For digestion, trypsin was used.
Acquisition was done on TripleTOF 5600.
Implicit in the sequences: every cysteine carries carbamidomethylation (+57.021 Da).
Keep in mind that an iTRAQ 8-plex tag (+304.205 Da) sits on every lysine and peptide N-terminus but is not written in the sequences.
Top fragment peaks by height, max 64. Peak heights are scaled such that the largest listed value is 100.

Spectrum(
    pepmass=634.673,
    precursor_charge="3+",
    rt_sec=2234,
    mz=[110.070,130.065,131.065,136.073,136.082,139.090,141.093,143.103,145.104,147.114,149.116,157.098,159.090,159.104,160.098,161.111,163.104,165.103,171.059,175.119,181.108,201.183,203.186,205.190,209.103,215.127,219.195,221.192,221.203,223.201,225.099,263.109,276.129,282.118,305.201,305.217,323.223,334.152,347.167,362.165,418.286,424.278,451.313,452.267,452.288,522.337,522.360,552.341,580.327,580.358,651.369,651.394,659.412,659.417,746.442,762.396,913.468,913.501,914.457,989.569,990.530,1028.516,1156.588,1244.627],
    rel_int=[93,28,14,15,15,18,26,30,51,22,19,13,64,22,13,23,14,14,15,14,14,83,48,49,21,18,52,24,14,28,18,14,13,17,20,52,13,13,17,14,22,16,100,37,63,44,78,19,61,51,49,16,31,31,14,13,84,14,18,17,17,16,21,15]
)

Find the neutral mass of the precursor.
From (m/z − 1.00728) × 3 we get 1900.997 Da.

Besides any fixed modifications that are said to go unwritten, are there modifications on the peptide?
Nope.

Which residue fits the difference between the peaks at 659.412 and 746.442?
The two peaks differ by 87.030; this matches serine (S), residue mass 87.032.

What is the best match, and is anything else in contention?
FQAFDWGSHAK
Estimated probability: 99%

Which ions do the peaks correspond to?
[(110.070, "imm H"), (159.090, "imm W"), (282.118, "int. GSH"), (424.278, "a1"), (451.313, "y1"), (452.288, "b1"), (522.360, "y2"), (552.341, "a2"), (651.369, "b3"), (659.412, "y3"), (746.442, "y4"), (913.468, "b5"), (1156.588, "b7")]

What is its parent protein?
Lipase A, lysosomal acid type (LIPA, A0ABI7WC50), residues 431 to 441.

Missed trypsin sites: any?
Missed cleavages: none.

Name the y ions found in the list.
y1, y2, y3 and y4.